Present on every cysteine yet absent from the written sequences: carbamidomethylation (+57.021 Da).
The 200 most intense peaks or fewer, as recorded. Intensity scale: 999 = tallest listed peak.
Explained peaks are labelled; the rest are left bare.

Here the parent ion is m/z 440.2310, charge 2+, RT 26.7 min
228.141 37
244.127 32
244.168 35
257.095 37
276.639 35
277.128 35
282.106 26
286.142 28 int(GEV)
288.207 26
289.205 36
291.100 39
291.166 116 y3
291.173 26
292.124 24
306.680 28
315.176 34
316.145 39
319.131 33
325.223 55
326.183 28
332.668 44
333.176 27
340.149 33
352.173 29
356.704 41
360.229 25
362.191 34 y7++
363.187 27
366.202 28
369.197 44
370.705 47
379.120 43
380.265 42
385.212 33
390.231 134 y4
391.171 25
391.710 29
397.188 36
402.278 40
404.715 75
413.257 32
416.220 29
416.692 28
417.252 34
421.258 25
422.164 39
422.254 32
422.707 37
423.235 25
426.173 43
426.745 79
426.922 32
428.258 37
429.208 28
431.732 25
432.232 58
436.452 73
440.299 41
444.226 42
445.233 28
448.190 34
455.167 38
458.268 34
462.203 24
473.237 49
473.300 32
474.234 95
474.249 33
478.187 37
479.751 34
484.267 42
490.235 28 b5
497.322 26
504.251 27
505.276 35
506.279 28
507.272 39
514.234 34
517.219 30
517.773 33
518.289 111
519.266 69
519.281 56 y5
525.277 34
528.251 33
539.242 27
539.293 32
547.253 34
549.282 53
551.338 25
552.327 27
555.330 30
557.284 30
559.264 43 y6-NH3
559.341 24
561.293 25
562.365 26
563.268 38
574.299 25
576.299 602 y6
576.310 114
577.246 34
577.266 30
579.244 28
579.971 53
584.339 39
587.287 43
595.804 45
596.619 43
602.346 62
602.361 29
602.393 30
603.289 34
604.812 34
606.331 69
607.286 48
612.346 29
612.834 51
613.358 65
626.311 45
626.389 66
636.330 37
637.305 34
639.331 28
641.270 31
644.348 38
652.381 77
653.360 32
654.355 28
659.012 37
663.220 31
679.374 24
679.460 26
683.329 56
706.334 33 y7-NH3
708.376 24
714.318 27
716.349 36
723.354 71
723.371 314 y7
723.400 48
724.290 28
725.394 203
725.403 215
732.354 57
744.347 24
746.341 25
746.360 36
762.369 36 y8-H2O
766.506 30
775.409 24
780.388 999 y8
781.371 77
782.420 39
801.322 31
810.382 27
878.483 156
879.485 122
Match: VGFGEVSGK - 0.99
Chemical formula: C39H62N10O13
Calculated monoisotopic mass: 878.4498 Da
Error: -2.7 ppm
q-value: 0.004
Protein's organism: Chryseobacterium nematophagum
Neutral mass: 878.447 Da

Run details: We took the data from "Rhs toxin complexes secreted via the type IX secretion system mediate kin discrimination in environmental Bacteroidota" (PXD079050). The sample was obtained from Chryseobacterium nematophagum. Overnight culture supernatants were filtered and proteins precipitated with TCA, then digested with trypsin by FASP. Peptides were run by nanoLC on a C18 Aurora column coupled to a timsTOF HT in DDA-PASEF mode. Sample details: material: culture supernatant (secreted proteins); time: overnight culture; extract: TCA precipitation. The peptides come from proteins digested with trypsin. The mass spectrometer was timsTOF HT.